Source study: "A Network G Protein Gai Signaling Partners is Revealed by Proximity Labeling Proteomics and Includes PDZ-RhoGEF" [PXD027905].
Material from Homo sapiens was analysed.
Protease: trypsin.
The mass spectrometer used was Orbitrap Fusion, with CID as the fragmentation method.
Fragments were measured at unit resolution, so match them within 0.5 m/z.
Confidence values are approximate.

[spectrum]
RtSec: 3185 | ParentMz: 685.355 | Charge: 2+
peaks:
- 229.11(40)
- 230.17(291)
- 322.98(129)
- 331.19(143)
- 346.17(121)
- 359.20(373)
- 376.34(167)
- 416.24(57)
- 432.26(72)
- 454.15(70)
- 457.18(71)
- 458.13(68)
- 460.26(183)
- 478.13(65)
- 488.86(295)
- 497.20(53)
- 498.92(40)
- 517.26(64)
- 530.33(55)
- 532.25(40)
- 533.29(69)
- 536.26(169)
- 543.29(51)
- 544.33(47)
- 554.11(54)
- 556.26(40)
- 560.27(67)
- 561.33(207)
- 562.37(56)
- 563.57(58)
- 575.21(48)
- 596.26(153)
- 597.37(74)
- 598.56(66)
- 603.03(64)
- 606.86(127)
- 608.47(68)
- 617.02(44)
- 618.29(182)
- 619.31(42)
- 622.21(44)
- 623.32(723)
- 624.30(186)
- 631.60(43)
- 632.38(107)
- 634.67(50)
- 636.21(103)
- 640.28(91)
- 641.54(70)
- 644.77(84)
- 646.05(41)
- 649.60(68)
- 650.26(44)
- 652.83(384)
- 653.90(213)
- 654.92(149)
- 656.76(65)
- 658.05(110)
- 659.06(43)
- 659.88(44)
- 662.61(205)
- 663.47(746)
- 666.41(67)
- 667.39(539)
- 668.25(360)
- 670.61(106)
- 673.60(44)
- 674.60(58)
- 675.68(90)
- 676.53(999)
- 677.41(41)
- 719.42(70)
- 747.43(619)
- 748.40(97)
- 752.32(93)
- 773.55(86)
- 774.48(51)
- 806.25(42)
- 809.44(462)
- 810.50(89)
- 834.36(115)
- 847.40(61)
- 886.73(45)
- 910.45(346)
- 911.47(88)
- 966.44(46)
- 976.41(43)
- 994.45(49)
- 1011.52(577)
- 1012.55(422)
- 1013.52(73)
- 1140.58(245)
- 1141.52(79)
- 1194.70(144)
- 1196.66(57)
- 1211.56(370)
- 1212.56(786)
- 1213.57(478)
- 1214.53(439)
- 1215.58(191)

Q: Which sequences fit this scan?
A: {"(+229.16)-ETTGESC(+57.02)K(+229.16)": "99%"}

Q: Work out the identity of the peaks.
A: 331.19 a1+ | 359.20 b1+ | 376.34 y1+ | 432.26 a2+ | 460.26 b2+ | 533.29 a3+ | 536.26 y2+ | 543.29 b3-H2O+ | 561.33 b3+ | 562.37 b3+ isotope | 618.29 b4+ | 619.31 b4+ isotope | 623.32 y3+ | 624.30 y3+ isotope | 676.53 parent-H2O++ | 719.42 a5+ | 747.43 b5+ | 748.40 b5+ isotope | 752.32 y4+ | 809.44 y5+ | 810.50 y5+ isotope | 834.36 b6+ | 910.45 y6+ | 911.47 y6+ isotope | 966.44 a7+ | 976.41 b7-H2O+ | 1011.52 y7+ | 1012.55 y7+ isotope

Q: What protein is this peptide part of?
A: Hyccin (HYCC1, Q9BYI3), residues 395 to 402.

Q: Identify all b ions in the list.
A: b1, b2, b3, b4, b5 and b6.